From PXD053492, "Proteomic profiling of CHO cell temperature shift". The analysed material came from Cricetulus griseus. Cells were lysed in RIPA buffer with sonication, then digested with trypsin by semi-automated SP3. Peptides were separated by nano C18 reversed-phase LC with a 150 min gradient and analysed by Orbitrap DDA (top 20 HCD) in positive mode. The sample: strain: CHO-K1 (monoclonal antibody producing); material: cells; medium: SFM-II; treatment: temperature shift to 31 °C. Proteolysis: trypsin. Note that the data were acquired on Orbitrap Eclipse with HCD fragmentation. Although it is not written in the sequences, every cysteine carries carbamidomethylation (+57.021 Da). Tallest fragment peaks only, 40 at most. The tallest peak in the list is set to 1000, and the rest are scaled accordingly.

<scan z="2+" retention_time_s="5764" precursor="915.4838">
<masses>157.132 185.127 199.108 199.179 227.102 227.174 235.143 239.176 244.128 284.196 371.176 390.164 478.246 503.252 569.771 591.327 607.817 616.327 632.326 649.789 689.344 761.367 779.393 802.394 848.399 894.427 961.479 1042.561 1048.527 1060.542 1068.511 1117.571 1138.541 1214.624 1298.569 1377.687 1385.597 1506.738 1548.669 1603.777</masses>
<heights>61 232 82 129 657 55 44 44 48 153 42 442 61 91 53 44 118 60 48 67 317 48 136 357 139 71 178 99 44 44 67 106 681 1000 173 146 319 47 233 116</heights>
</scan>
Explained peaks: 632.326 is y5, 761.367 is y6 +E, 848.399 is y7 +S, 961.479 is y8 +L, 1060.542 is y9 +V, 1117.571 is y10 +G, 1214.624 is y11 +P, 607.817 is y11^2+, 1377.687 is y12 +Y, 689.344 is y12^2+, 1506.738 is y13 +E, 1603.777 is y14 +P, 802.394 is y14^2+, 227.174 is b2 +LL, 616.327 is b5 +PEY, 199.179 is a2, 199.108 is internal-PE-CO, 227.102 is internal-PE, 390.164 is internal-PEY, 503.252 is internal-LPEY
Proposed sequence: LLPEYPGVLSEVQEEK [fairly high, 90%]
Chemical formula: C83H132N18O28
Mass error: +3.9 ppm
Taxon: Cricetulus griseus
Residues whose order the peaks leave open: V12-K16
Probably mixed in: IAVYSCPFDGMITETK (2+, m/z 916.43): 185.127 is b2, 284.196 is b3, 478.246 is y4, 779.393 is y7, 894.427 is y8, 1138.541 is y10, 1298.569 is y11, 1385.597 is y12, 1548.669 is y13